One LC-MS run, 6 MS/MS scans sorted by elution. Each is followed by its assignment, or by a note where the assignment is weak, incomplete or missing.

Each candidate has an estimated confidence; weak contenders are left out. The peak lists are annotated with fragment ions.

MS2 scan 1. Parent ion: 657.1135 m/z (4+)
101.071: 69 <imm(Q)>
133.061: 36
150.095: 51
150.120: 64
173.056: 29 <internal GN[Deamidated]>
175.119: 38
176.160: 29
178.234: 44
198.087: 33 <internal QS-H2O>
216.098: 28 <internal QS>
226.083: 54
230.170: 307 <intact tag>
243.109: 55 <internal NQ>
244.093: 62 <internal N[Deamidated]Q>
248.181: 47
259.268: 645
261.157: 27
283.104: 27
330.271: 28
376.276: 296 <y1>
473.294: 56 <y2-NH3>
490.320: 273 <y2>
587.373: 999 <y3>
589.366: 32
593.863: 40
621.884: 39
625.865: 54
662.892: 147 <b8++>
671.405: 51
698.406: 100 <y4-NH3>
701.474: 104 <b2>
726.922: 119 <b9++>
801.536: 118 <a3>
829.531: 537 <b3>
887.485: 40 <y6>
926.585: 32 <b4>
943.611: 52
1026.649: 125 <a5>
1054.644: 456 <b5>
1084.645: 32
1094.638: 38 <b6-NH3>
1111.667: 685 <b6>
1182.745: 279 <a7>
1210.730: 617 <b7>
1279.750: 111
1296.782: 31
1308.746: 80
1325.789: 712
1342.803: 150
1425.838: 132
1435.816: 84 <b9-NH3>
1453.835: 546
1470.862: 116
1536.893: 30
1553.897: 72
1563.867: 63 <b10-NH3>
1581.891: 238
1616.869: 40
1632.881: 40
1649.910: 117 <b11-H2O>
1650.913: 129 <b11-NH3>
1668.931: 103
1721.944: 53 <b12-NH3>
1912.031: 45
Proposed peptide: [TMT6plex]-NK[TMT6plex]QPQGVNQQSAGN[Deamidated]QPNK[TMT6plex]
Match confidence: 80%
Other possibilities: [TMT6plex]-NK[TMT6plex]QPQGVNQQSAGNQ[Deamidated]PNK[TMT6plex] [10%]; [TMT6plex]-NK[TMT6plex]QPQGVNQQ[Deamidated]SAGNQPNK[TMT6plex] [5%]
Localization is not certain.
Protein's organism: Bacillus subtilis

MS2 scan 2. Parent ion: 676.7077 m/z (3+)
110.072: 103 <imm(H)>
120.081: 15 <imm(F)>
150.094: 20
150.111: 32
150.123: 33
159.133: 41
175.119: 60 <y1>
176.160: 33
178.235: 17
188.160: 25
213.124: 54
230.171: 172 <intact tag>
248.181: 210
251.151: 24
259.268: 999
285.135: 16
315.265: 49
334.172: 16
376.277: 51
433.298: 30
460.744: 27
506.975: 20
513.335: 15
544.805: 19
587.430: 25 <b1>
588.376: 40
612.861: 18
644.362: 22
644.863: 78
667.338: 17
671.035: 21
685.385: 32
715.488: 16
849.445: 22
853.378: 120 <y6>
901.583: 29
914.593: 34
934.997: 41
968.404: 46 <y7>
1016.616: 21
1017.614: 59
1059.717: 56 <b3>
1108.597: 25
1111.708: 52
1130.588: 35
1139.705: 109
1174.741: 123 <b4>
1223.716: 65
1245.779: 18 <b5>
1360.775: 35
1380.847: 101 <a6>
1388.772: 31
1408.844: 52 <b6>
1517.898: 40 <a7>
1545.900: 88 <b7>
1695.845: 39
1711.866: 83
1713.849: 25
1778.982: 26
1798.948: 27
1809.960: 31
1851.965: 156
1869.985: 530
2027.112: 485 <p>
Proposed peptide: [TMT6plex]-K[TMT6plex]K[TMT6plex]DDAYHFC[Carbamidomethyl]R with an M+1 precursor
Match confidence: 90%
Protein's organism: Bacillus subtilis | Order not fixed by the main ion series: K2-D3, F8-C9

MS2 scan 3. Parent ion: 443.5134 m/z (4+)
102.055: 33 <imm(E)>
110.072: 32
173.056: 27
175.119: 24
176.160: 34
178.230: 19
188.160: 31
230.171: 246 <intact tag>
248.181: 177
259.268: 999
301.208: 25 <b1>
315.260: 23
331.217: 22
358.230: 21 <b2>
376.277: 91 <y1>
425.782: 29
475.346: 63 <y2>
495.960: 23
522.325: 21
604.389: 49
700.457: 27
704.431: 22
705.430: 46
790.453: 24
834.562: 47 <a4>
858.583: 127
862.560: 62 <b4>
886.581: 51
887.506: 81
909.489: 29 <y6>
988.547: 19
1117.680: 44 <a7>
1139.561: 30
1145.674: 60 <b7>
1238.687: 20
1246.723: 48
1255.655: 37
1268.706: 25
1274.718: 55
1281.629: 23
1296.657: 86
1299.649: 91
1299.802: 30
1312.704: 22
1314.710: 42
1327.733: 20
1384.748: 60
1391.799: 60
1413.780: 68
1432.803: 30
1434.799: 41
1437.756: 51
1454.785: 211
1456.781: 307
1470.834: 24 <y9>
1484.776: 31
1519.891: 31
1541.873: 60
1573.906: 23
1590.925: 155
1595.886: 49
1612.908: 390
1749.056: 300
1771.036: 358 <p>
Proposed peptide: [TMT6plex]-AGFK[TMT6plex]PGEEVK[TMT6plex], carrying a sodium ion in place of a proton (+21.982 Da) at an undetermined site
Match confidence: 40%

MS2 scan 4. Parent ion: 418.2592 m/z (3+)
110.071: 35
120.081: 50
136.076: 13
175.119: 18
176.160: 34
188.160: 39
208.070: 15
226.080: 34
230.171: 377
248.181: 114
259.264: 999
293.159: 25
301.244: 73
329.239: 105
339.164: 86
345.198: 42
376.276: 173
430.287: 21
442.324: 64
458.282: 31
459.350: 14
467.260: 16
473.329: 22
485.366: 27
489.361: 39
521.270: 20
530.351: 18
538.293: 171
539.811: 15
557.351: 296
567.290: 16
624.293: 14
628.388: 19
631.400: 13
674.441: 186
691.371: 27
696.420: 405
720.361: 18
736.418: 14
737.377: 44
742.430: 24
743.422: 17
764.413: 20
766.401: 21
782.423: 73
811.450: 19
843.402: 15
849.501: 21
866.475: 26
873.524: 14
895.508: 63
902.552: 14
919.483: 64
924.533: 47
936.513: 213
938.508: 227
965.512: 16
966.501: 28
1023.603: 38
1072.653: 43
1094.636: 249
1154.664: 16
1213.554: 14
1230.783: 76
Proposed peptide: no confident match

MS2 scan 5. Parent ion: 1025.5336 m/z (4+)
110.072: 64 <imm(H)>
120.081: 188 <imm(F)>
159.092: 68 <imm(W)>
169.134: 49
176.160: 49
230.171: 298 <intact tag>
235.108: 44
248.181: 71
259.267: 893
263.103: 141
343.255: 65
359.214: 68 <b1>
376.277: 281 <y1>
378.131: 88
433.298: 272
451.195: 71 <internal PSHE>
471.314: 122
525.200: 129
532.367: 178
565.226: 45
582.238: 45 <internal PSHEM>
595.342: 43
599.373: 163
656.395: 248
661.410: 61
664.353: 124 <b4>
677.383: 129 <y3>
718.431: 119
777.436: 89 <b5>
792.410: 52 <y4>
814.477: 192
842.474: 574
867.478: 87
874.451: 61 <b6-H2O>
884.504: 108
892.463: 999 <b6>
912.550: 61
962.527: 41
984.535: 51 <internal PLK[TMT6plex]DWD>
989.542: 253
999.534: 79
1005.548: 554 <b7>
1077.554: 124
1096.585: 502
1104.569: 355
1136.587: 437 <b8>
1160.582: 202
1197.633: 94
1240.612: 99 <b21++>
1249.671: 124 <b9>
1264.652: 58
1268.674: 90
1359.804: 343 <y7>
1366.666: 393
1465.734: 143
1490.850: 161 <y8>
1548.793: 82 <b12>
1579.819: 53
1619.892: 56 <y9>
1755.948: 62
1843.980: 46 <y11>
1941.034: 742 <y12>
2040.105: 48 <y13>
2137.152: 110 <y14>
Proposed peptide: [TMT6plex]-EFGTLDIMINNAGLEN[Deamidated]PVPSHEMPLK[TMT6plex]DWDK[TMT6plex]
Match confidence: 55%
Other possibilities: [TMT6plex]-EFGTLDIMINNAGLENPVPSHEMPLK[TMT6plex]DWDK[TMT6plex] with an M+1 precursor [15%]; [TMT6plex]-EFGTLDIMINN[Deamidated]AGLENPVPSHEMPLK[TMT6plex]DWDK[TMT6plex] [15%]; [TMT6plex]-EFGTLDIMIN[Deamidated]NAGLENPVPSHEMPLK[TMT6plex]DWDK[TMT6plex] [10%]
The extra dalton could be deamidation or an isotope peak.
Protein's organism: Bacillus subtilis

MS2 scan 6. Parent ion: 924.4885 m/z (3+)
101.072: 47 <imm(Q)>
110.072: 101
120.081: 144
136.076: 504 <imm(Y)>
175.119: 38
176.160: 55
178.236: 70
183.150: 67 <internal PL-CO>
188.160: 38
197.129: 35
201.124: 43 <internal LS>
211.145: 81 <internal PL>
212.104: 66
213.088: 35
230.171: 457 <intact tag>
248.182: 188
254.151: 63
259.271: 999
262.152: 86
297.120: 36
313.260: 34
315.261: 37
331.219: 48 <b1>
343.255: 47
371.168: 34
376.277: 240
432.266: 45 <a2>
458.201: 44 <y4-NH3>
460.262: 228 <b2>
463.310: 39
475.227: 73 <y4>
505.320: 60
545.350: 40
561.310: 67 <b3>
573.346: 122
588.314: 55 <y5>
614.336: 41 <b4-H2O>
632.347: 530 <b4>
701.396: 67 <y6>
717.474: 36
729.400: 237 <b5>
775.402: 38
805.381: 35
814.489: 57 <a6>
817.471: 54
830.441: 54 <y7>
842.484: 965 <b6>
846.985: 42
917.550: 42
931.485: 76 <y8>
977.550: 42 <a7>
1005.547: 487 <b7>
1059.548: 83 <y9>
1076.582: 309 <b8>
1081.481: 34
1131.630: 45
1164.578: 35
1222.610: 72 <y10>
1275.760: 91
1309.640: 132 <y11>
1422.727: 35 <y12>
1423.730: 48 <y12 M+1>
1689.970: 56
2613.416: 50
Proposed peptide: [TMT6plex]-TETAPLYALSAISYQTELLRGDQ with an M+2 precursor
Match confidence: 99%
Protein's organism: Bacillus subtilis | Order not fixed by the main ion series: L9-A11, R20-Q23

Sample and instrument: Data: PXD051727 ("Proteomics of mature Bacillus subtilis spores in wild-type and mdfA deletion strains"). Biological source: Bacillus subtilis PY79. Experimental condition: strain: PY79; material: mature spores; extract: high pH reversed-phase peptide fraction; fraction: 5. Proteolysis was carried out with trypsin. Instrument used: Orbitrap Fusion.